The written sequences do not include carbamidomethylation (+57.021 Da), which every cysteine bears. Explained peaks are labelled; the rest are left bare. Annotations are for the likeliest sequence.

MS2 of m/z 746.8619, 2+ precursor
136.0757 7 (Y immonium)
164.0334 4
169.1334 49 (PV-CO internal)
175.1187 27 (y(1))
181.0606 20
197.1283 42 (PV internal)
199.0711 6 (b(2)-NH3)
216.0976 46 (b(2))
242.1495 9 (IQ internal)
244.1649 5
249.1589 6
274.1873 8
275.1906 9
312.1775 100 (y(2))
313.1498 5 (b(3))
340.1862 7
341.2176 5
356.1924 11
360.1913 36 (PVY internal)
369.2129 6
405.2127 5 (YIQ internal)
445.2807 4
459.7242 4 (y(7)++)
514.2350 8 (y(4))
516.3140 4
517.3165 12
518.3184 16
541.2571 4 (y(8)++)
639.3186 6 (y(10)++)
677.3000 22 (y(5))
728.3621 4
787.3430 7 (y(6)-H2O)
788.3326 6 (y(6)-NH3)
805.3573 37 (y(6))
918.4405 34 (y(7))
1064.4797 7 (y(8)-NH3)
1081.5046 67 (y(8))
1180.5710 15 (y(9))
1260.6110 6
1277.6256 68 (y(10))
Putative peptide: SQPVYIQYSN(+0.98)HR 99%
Monoisotopic mass: 1491.7106 Da
Intensity explained: 83%
Backbone bonds with an ion: 9 of 11
Protein: Polypyrimidine tract-binding protein 3 (PTBP3, O95758)
Location: 123-134
Precursor neutral mass: 1491.709 Da

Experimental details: The origin of the sample is Homo sapiens. Conditions of this sample: clinical group: histologically normal; time: adult; material: B cells; extract: basic reversed-phase peptide fractionation; method: basic reversed-phase fractionation, LTQ Orbitrap Elite; fraction: 01. Peptides were produced with trypsin as the protease. Peptides were fragmented with HCD.